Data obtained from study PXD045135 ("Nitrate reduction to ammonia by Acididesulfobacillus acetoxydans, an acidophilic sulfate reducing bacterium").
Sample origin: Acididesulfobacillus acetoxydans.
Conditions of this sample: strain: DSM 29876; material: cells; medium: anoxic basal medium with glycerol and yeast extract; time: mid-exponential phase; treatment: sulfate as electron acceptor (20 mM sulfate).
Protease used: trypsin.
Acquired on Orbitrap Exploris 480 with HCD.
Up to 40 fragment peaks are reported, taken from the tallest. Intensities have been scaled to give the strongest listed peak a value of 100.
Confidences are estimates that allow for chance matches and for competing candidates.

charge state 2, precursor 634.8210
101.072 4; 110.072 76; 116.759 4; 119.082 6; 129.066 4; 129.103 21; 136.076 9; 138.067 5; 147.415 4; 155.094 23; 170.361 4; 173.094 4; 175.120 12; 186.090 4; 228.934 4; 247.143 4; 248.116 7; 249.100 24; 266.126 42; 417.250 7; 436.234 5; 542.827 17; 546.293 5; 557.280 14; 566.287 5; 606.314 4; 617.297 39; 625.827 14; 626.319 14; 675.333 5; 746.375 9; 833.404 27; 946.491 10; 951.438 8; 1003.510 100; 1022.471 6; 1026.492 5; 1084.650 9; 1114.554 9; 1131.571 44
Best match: HQGISAEELER 0.99
Mods: none; Share of listed intensity explained: 66%; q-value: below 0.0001; Protein match: Mitochondrial-processing peptidase subunit beta (DEACI_0968, A0A8S0W9E5); Location: 324-334; Taxon: Acididesulfobacillus acetoxydans; Observed mass: 1267.627 Da
Identified fragments: y1+ at 175.120 | y3+ at 417.250 | y4+ at 546.293 | y5+ at 675.333 | y6+ at 746.375 | y7+ at 833.404 | y8+ at 946.491 | y9+ at 1003.510 | y10+ at 1131.571 | y10++ at 566.287 | b2+ at 266.126 | b4+ at 436.234 | y10-NH3+ at 1114.554 | y10-H2O++ at 557.280 | b2-H2O+ at 248.116 | b2-NH3+ at 249.100 | int QG at 186.090 | immonium Q at 101.072 | immonium H at 110.072